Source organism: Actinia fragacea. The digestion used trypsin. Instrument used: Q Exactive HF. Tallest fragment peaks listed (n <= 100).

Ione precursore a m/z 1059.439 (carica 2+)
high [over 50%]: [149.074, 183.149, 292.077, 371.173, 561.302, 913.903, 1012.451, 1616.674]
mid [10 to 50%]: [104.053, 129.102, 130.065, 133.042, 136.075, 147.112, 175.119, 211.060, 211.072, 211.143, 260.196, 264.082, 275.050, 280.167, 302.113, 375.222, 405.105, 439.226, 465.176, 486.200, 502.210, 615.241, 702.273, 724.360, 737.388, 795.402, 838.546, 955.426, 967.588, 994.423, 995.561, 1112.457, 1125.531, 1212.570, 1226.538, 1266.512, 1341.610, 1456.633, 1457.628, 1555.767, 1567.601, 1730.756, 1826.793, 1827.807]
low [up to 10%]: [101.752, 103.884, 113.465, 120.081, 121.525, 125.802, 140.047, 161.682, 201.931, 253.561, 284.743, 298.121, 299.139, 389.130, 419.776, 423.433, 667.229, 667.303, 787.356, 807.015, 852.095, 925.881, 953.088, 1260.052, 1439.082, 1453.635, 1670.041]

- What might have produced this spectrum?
  MC(+57.02)PLC(+57.02)DESLGC(+57.02)AYWDLK, probability 99%

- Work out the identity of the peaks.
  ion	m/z
immonium M	104.053
y(1)-H2O	129.102
immonium C(cam)	133.042
immonium Y	136.075
y(1)	147.112
int PL-CO	183.149
int PL	211.143
y(2)	260.196
a(2)	264.082
b(2)	292.077
int WD	302.113
int C(+57.02)PL	371.173
y(3)	375.222
b(3)	389.130
int C(+57.02)DE	405.105
int YWD	465.176
int PLC(+57.02)D	486.200
b(4)	502.210
y(4)	561.302
int PLC(+57.02)DE	615.241
int PLC(+57.02)DES	702.273
y(5)	724.360
y(6)	795.402
y(15)++	913.903
y(7)	955.426
y(8)	1012.451
y(9)	1125.531
y(10)	1212.570
y(11)	1341.610
y(12)	1456.633
y(12) 13C	1457.628
y(13)	1616.674
y(15)	1826.793
y(15) 13C	1827.807

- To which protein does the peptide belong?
  Anoctamin (LOC116303025, A0A6P8IN95, Actinia tenebrosa), residues 352 to 368.

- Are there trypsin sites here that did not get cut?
  No.